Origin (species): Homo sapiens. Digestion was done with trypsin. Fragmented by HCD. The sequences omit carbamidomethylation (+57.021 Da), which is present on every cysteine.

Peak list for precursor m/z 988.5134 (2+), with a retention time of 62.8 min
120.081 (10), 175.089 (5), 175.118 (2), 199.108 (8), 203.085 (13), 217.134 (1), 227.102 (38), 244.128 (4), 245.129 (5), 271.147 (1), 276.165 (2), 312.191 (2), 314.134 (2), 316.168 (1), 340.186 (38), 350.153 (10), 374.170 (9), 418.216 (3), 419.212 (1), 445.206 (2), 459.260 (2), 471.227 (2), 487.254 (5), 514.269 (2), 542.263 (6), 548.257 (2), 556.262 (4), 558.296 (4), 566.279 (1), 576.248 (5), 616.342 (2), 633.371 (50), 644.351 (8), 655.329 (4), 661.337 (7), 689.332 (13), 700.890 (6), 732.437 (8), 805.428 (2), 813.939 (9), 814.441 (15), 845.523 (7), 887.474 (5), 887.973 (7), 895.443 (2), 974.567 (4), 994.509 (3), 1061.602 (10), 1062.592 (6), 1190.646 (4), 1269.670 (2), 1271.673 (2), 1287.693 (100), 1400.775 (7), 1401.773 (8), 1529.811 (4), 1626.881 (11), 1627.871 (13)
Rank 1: MAFPELPESELVPFLTR [99%]
Mods: none
Monoisotopic mass: 1975.0125 Da
Precursor mass error: -0.1 ppm
Matched intensity: 92%
Cleavages seen: 13 of 16
Protein match: Arf-GAP with dual PH domain-containing protein 2 (ADAP2, Q9NPF8)
Residues: 238-254
Residues the ladder does not order: M1-A2, P13-L15
Fragment annotation:
1287.693,y11
633.371,y5
227.102,internal-PE
340.186,internal-PEL
814.441,y14++ iso1
203.085,b2
689.332,b6
1627.871,y14 iso1
1626.881,y14
1061.602,y9
350.153,b3
120.081,immonium F
813.939,y14++
374.170,internal-FPE
199.108,internal-PE-CO
732.437,y6
644.351,y11++
1401.773,y12 iso1
887.973,y15++ iso1
845.523,y7
661.337,a6
1400.775,y12
700.890,y12++
175.089,a2
887.474,y15++
576.248,b5
245.129,internal-FP
487.254,internal-FPEL
655.329,internal-PESELV
1190.646,y10
974.567,y8
556.262,internal-PESEL
1529.811,y13
459.260,internal-PFLT
175.118,y1
276.165,y2
548.257,a5
616.342,y5-NH3
805.428,y14-NH3++
314.134,internal-PES
445.206,internal-AFPE
316.168,internal-AFP
217.134,internal-FP-CO
566.279,internal-PELPE